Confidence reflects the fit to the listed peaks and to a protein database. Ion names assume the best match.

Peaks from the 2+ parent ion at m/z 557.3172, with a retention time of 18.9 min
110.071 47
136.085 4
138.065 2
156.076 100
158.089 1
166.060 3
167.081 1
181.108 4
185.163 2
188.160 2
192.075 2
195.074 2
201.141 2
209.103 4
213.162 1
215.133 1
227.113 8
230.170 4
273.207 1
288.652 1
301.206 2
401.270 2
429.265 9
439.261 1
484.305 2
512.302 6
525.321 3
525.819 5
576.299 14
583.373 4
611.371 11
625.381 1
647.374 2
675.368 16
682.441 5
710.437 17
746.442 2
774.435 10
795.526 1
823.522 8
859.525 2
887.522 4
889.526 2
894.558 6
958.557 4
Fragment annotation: y1 156.076, y2 227.113, y4 439.261, b1 301.206, b2 429.265, b3 576.299, b4 675.368, b5 774.435, b6 887.522, b7 958.557, y1-H2O 138.065, y2-H2O 209.103, b3-CH4SO 512.302, b4-CH4SO 611.371, b5-CH4SO 710.437, b6-CH4SO 823.522, b7-CH4SO 894.558, a2 401.270, a4 647.374, a5 746.442, a6 859.525, imm. H 110.071, whole tag 230.170
Peptide call: (tmt)-AQM(ox)VVIAH
Probability: 0.99
Modified residues: a TMT 6/10/11-plex tag on the N-terminus and oxidation on M3; Explained intensity: 85%; Bond coverage: 7 of 7; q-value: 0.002; Precursor neutral mass: 1112.620 Da; Termini: one end was not made by the enzyme

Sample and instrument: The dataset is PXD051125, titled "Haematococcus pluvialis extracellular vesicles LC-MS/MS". The sample: organism: Haematococcus pluvialis; material: extracellular vesicles from culture medium; treatment: high light (350 µmol/m2/s) and sodium acetate (45 mM) stress; extract: exosome protein extraction kit, tryptic peptides; method: TMT labelling, HPLC fractionation, LC-MS/MS. Proteins were cut into peptides with trypsin.